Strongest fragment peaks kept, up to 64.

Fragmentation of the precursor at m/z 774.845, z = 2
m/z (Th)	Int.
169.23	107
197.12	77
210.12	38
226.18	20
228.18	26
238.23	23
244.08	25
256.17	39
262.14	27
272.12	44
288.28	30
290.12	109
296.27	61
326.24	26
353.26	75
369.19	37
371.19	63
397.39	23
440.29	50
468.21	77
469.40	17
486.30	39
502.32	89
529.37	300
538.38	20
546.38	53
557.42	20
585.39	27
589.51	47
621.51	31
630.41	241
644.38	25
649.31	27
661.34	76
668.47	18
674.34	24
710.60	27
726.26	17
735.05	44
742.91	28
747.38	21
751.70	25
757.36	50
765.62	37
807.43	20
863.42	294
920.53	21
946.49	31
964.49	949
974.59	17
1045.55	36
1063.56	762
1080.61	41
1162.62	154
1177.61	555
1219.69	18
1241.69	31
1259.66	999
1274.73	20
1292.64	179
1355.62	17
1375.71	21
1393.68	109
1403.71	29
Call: EC[Carbamidomethyl]PVVTSDDEELR
Probability correct: 0.99
Runners-up: nothing close
Bonds covered: 9 of 12; Neutral mass: 1547.675 Da; Order not fixed by the main ion series: S7-D8, L12-R13
Fragment annotation: {"262.14": "a2", "272.12": "b2-H2O", "288.28": "y2", "290.12": "b2", "369.19": "b3-H2O", "468.21": "b4-H2O", "469.40": "b4-H2O isotope", "486.30": "b4", "529.37": "y4-NH3", "546.38": "y4", "557.42": "a5", "585.39": "b5", "630.41": "y11++", "644.38": "y5-NH3", "661.34": "y5", "710.60": "y12++", "863.42": "y7", "946.49": "y8-H2O", "964.49": "y8", "1045.55": "y9-H2O", "1063.56": "y9", "1162.62": "y10", "1241.69": "y11-H2O", "1259.66": "y11"}

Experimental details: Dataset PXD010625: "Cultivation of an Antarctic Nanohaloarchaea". Recorded for this sample: run type: fraction series; organism: Candidatus Nanohaloarchaeum antarcticus with Halorubrum lacusprofundi (enrichment co-culture); material: cells (whole cell protein extract); extract: SDS-PAGE gel slice, in-gel trypsin digest; fraction: gel slice 52-95 kDa. Protein digestion was performed with trypsin. These spectra were measured on Orbitrap Fusion Lumos. MS2 resolution: low (0.5 m/z tolerance).